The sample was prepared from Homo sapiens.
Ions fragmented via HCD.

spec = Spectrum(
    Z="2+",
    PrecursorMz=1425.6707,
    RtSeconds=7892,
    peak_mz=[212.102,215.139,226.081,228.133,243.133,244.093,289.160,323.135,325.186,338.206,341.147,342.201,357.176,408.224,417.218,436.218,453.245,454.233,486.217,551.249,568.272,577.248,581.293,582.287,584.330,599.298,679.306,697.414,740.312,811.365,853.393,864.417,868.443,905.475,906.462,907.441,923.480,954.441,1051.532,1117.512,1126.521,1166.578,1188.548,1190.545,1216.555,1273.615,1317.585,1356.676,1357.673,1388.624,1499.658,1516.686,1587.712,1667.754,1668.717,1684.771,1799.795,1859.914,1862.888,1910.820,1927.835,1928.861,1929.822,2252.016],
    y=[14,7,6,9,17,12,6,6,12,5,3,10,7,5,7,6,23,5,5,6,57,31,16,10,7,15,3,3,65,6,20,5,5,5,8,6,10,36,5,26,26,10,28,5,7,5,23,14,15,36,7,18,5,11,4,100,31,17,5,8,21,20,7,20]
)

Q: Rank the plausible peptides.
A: {"ELLNEPNIQDPAQAEAYTIYC[+57.0215]QNR": "firm, 99%"}

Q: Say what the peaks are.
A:
289.160,y2
417.218,y3
577.248,y4
740.312,y5
853.393,y6
954.441,y7
1117.512,y8
1188.548,y9
1317.585,y10
1388.624,y11
1516.686,y12
1587.712,y13
1684.771,y14
1799.795,y15
1927.835,y16
2252.016,y19
1126.521,y19^2+
243.133,b2
599.298,b5
923.480,b8
1051.532,b9
1166.578,b10
1499.658,y12-17
1667.754,y14-17
1910.820,y16-17
338.206,b3-18
581.293,b5-18
905.475,b8-18
906.462,b8-17
215.139,a2
212.102,int. PN
226.081,int. NE-18
228.133,int. LN
244.093,int. NE
323.135,int. NEP-18
325.186,int. PNI
341.147,int. NEP
357.176,int. LNE
453.245,int. PNIQ
568.272,int. PNIQD

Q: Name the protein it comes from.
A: SUMO-conjugating enzyme UBC9 (UBE2I, P63279), residues 118 to 141.